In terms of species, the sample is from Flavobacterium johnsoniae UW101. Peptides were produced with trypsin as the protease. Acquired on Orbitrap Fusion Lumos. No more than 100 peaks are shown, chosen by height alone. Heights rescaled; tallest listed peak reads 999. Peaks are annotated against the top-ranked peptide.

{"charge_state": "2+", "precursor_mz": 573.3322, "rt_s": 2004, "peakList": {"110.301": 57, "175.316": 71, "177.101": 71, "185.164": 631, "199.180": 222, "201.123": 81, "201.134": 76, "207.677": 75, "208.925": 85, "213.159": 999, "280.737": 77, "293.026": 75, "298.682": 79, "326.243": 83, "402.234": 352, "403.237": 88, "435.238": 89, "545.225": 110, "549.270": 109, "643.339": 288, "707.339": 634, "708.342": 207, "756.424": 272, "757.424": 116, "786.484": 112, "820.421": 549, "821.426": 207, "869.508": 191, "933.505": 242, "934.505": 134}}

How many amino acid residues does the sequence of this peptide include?
11 residues long.

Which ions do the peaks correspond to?
- 402.234: y4
- 549.270: y5
- 707.339: y7
- 820.421: y8
- 933.505: y9
- 213.159: b2
- 326.243: b3
- 643.339: y7-CH4SO
- 756.424: y8-CH4SO
- 869.508: y9-CH4SO
- 185.164: a2
- 403.237: y4 iso1
- 708.342: y7 iso1
- 757.424: y8-CH4SO iso1
- 821.426: y8 iso1
- 934.505: y9 iso1

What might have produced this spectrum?
VLILGTM(ox)PGTK
Estimated confidence: 99%
Next best: n/a

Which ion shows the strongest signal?
m/z: 213.159 | Ion: b2 | Description: the first 2 residues (VL), charge 1+